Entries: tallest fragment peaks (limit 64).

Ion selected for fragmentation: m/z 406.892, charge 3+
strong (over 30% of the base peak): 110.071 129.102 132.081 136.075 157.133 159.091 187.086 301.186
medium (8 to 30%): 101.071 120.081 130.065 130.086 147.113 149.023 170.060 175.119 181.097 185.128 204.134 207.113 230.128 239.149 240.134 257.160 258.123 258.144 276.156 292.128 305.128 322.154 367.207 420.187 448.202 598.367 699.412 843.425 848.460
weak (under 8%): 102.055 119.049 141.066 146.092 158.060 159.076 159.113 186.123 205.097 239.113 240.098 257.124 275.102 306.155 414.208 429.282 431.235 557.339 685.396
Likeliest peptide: IAWYQQKPGK, possible / LAWYQQKPGK, possible
The I/L forms fit the peaks equally well.
Measured neutral mass: 1217.654 Da
Fragment annotation (top candidate): y_1-H2O at 129.102, Imm-W at 159.091, Imm-Y at 136.075, y_3 at 301.186, a_2 at 157.133, y_1 at 147.113, y_1-NH3 at 130.086, y_7 at 848.460, Imm-Q at 101.071, b_2 at 185.128, y_2 at 204.134, internal YQQ at 420.187, y_4 at 429.282, y_5 at 557.339, y_6 at 685.396, y_2-H2O at 186.123

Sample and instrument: The sample comes from Rattus norvegicus. Sample conditions: method: nanoLC-MS/MS, data-dependent acquisition, label-free. Proteins were proteolysed with trypsin.